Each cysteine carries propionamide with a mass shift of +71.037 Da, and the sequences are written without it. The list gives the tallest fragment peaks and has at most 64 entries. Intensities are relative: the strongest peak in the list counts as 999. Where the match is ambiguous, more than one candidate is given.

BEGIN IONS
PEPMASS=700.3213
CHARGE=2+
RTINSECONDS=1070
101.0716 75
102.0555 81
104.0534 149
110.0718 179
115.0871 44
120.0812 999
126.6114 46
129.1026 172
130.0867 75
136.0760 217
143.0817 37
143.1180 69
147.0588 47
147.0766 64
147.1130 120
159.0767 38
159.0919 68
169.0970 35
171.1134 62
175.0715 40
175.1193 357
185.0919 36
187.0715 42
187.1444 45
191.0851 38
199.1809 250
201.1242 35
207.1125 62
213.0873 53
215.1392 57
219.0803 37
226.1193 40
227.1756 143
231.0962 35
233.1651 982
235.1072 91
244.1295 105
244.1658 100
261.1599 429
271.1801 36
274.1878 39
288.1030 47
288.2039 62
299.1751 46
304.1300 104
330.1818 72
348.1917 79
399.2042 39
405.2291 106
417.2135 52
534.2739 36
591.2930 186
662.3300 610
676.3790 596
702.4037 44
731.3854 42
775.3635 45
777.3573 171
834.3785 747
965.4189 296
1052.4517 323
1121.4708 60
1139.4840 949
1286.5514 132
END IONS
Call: IFSSMGDAGEMVR
Probability: 0.99
Other possibilities: nothing close
Molecular formula: C58H94N16O20S2 | Precursor mass error: +0.6 ppm | Bonds covered: 12 of 12 | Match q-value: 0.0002 | Observed mass: 1398.628 Da
Peak annotations:
102.0555  imm. E
104.0534  imm. M
120.0812  imm. F
147.0766  internal SS-CO
159.0767  internal DA-CO
175.0715  internal SS
175.1193  y1
187.0715  internal DA
191.0851  internal SM-CO
207.1125  internal FS-CO
219.0803  internal SM
233.1651  a2
235.1072  internal FS
261.1599  b2
274.1878  y2
330.1818  b3-H2O
348.1917  b3
405.2291  y3
417.2135  b4-H2O
534.2739  y4
591.2930  y5
662.3300  y6
777.3573  y7
834.3785  y8
965.4189  y9
1052.4517  y10
1121.4708  y11-H2O
1139.4840  y11
1286.5514  y12

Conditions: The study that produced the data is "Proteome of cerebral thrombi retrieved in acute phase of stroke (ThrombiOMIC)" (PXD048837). The sample is from Homo sapiens. Sample details: material: cerebral thrombus; clinical group: acute ischemic stroke with large vessel occlusion; treatment: mechanical thrombectomy; extract: gel portion 130-40 kDa, in-gel tryptic digest. Proteins were subjected to digestion with trypsin. Fragment spectra were generated by HCD and measured on Q Exactive.